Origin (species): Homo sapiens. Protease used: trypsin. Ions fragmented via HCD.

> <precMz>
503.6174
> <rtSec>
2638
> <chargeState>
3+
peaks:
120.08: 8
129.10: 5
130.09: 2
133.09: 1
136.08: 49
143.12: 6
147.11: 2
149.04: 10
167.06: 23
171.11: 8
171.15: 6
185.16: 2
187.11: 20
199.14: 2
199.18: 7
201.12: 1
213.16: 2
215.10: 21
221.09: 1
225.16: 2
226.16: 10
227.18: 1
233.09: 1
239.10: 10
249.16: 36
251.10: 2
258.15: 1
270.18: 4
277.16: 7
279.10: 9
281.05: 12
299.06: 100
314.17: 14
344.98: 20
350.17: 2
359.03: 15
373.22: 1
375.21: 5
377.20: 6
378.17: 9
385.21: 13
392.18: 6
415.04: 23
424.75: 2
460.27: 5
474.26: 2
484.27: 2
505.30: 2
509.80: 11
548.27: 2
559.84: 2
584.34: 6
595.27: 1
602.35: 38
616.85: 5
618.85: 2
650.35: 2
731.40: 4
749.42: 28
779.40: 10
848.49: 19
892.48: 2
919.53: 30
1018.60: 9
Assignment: LYDVVAVFPKTEK - 99%
Mods: none; Calculated mass: 1507.8286 Da; Intensity explained: 61%; Backbone bonds with an ion: 10 of 12; From protein: Ribonuclease P protein subunit p30 (RPP30, P78346); Measured neutral mass: 1507.830 Da
Ion assignments:
120.08 → Imm-F
129.10 → y1-H2O+
130.09 → y1-NH3+
136.08 → Imm-Y
143.12 → int VA-CO
147.11 → y1+
171.11 → int VA
171.15 → int VV-CO
187.11 → int DV-CO
199.14 → int VV
215.10 → int DV
226.16 → int PK
249.16 → a2+
251.10 → int YD-CO
258.15 → y2-H2O+
270.18 → int VVA
277.16 → b2+
279.10 → int YD
314.17 → int DVV
373.22 → y10+++
375.21 → y6++
377.20 → y3+
378.17 → int YDV
385.21 → int DVVA
392.18 → b3+
424.75 → y7++
460.27 → y8++
505.30 → y4+
509.80 → y9++
584.34 → y5-H2O+
602.35 → y5+
616.85 → y11++
731.40 → y6-H2O+
749.42 → y6+
848.49 → y7+
919.53 → y8+
1018.60 → y9+